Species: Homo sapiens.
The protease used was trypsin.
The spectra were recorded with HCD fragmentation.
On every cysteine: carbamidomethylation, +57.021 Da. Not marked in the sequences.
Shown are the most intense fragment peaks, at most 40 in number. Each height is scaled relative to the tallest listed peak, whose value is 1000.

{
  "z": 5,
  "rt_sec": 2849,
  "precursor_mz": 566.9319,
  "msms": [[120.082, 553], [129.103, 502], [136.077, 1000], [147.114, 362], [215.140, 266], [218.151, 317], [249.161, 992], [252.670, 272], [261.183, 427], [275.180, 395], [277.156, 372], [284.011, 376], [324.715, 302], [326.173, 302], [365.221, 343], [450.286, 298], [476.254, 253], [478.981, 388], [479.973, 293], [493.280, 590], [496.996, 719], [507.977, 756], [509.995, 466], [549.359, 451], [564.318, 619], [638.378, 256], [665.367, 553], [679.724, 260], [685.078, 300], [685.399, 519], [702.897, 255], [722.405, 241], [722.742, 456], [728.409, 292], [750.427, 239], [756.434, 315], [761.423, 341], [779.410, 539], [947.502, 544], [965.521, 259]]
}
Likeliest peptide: KLHAVVETLVNHRKELALNTAQFAK (prob. 0.90)
Molecular formula: C127H212N38O35 | Monoisotopic mass: 2829.5977 Da | Precursor mass error: +9.0 ppm | Explained intensity: 46% | Cleavages seen: 11 of 24 | Protein's organism: Homo sapiens | Order not fixed by the main ion series: K1-A4, T8-L18
Peak annotations: 147.114 -> y1, 218.151 -> y2, 365.221 -> y3, 493.280 -> y4, 564.318 -> y5, 665.367 -> y6, 779.410 -> y7, 685.399 -> y18 3+, 728.409 -> y19 3+, 761.423 -> y20 3+, 450.286 -> b4, 549.359 -> b5, 275.180 -> b5 2+, 324.715 -> b6 2+, 756.434 -> b20 3+, 129.103 -> y1-H2O, 476.254 -> y4-NH3, 215.140 -> int(TL), 120.082 -> imm(F)